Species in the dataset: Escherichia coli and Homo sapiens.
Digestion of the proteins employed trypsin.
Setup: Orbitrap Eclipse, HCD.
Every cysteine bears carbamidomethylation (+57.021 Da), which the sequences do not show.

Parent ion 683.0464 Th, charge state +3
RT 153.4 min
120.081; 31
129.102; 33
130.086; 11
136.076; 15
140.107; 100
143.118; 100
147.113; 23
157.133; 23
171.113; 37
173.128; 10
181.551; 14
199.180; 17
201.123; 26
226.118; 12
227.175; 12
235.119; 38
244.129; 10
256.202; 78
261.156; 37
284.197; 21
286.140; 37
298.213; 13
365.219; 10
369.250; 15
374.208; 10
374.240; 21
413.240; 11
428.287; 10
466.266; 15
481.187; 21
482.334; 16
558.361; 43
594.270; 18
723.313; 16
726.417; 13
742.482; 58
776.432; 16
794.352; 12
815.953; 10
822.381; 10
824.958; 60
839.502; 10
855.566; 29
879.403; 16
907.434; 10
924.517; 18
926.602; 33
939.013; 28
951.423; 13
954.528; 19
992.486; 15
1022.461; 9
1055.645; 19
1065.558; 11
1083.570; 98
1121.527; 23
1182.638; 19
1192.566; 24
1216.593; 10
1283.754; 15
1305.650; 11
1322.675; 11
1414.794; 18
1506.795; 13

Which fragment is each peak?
{"129.102": "y1-H2O", "130.086": "y1-NH3", "143.118": "a2", "147.113": "y1", "171.113": "b2", "235.119": "int(PH)", "244.129": "y2-NH3", "261.156": "y2", "286.140": "b3", "298.213": "int(LK(prop))", "369.250": "int(K(prop)K(prop))", "374.240": "y3", "428.287": "y6 2+", "481.187": "int(PHMD)", "482.334": "int(LK(prop)K(prop))", "558.361": "y4", "594.270": "int(PHMDI)", "723.313": "int(PHMDIE)", "742.482": "y5", "776.432": "y12 2+", "815.953": "y13-H2O 2+", "824.958": "y13 2+", "855.566": "y6", "879.403": "b8", "926.602": "y7", "939.013": "y15 2+", "992.486": "b9", "1055.645": "y8", "1121.527": "b10", "1192.566": "b11", "1283.754": "y10", "1305.650": "b12", "1414.794": "y11"}

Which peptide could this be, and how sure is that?
  AVDIPHMDIEALK(prop)K(prop)LNK | 90%

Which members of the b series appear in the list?
b2, b3, b8, b9, b10, b11 and b12.